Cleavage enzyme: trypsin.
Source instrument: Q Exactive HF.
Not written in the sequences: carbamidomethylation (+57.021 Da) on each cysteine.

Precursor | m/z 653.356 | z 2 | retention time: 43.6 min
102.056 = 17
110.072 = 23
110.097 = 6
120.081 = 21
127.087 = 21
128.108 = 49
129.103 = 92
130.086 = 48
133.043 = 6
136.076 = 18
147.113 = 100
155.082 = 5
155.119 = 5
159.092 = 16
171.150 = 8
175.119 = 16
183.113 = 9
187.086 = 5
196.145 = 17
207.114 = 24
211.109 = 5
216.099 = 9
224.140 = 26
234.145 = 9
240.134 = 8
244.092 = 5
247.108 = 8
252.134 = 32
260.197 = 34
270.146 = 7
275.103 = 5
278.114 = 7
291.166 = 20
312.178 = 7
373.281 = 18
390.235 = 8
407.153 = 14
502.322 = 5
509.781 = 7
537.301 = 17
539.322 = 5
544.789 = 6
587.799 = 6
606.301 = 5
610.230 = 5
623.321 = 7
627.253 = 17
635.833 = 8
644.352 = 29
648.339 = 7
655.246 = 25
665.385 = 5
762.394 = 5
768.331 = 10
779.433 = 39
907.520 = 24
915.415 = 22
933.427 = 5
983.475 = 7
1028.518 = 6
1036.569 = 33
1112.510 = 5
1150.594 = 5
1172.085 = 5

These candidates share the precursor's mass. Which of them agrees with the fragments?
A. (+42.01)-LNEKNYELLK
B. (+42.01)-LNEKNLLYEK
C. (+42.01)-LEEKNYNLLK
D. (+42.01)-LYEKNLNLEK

Option: A; peptide: (+42.01)-LNEKNYELLK.

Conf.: 0.90
Fragment assignments: imm(E) (102.06); a1 (128.11); y1-H2O (129.10); y1-NH3 (130.09); imm(Y) (136.08); y1 (147.11); int NE-CO (216.10); int NE (244.09); b2-H2O (252.13); y2 (260.20); b2 (270.15); int NY (278.11); y3 (373.28); int NYE (407.15); y4 (502.32); y8-H2O²⁺ (509.78); b5-H2O (623.32); prec-H2O²⁺ (644.35); y5 (665.39); y6-NH3 (762.39); y6 (779.43); y7 (907.52); b7-H2O (915.42); b7 (933.43); b8-H2O (1028.52); y8 (1036.57); y9 (1150.59)